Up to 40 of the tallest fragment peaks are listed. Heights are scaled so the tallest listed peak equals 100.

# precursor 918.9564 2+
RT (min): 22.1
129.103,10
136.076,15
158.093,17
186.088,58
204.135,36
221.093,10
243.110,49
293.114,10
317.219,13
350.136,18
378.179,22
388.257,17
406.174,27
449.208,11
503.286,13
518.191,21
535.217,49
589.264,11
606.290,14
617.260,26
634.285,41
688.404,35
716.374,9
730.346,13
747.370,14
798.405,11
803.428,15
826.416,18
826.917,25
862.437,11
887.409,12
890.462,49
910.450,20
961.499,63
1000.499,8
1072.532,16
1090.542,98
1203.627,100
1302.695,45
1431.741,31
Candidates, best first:
1. NAGYEVIEASDGKDALGK (prob. 99%)
PTMs: none
Formula: C78H125N21O30
Monoisotopic mass: 1835.8901 Da
Share of listed intensity explained: 95%
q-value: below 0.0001
Protein: Chemotaxis protein CheY (cheY-1, Q72BP1)
What each peak is:
129.103,10 "y(1)-H2O+"
136.076,15 "immonium Y"
158.093,17 "a(2)+"
186.088,58 "b(2)+"
204.135,36 "y(2)+"
221.093,10 "int(GY)"
243.110,49 "b(3)+"
293.114,10 "int(YE)"
317.219,13 "y(3)+"
350.136,18 "int(GYE)"
378.179,22 "a(4)+"
388.257,17 "y(4)+"
406.174,27 "b(4)+"
449.208,11 "int(GYEV)"
503.286,13 "y(5)+"
518.191,21 "b(5)-NH3+"
535.217,49 "b(5)+"
589.264,11 "unassigned"
606.290,14 "a(6)+"
617.260,26 "b(6)-NH3+"
634.285,41 "b(6)+"
688.404,35 "y(7)+"
716.374,9 "y(14)++"
730.346,13 "b(7)-NH3+"
747.370,14 "b(7)+"
798.405,11 "unassigned"
803.428,15 "y(8)+"
826.416,18 "y(16)++"
826.917,25 "y(16)++ isotope"
862.437,11 "unassigned"
887.409,12 "unassigned"
890.462,49 "y(9)+"
910.450,20 "p-NH3++"
961.499,63 "y(10)+"
1000.499,8 "unassigned"
1072.532,16 "y(11)-H2O+"
1090.542,98 "y(11)+"
1203.627,100 "y(12)+"
1302.695,45 "y(13)+"
1431.741,31 "y(14)+"

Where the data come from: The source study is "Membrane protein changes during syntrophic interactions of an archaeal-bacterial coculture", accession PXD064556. Species in the dataset: Nitratidesulfovibrio vulgaris str. Hildenborough and Methanococcus maripaludis S2. Sample conditions: material: whole cells; medium: CCMA medium, anaerobic, 37 °C; time: stationary phase. Digested with trypsin. For these measurements the instrument was Orbitrap Exploris 480 and fragmentation was done by HCD.